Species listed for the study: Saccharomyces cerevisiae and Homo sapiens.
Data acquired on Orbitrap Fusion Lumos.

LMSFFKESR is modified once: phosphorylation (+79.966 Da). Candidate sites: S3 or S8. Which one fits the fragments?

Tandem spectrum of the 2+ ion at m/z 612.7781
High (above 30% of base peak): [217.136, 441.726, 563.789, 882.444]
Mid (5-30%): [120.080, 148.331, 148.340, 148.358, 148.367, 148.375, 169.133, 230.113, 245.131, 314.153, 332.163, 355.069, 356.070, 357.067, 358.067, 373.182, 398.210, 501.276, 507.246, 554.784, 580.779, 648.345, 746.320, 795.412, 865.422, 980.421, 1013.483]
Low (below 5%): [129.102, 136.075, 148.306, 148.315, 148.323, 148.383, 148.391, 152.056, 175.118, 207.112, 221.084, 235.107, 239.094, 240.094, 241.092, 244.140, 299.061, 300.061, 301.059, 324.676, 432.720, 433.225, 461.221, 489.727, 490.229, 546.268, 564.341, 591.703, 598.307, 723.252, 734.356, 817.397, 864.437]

Answer: S8 (LMSFFKES[Phospho]R). Evidence: b3+ at 332.163 and y5+ at 746.320. Fits S8. Does not fit S3.

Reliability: near certain, 99%
Peaks accounted for: 563.789 prec-H3PO4++; 882.444 y7-H3PO4+; 217.136 a2+; 441.726 y7-H3PO4++; 648.345 y5-H3PO4+; 507.246 y8-H3PO4++; 501.276 y4-H3PO4+; 795.412 y6-H3PO4+; 245.131 b2+; 980.421 y7+; 1013.483 y8-H3PO4+; 373.182 y3-H3PO4+; 332.163 b3+; 120.080 immonium F; 314.153 b3-H2O+; 746.320 y5+; 398.210 y6-H3PO4++; 865.422 b7-H2O+; 324.676 y5-H3PO4++; 175.118 y1+; 207.112 int. SF-CO; 244.140 y2-H3PO4+; 235.107 int. SF; 461.221 b4-H2O+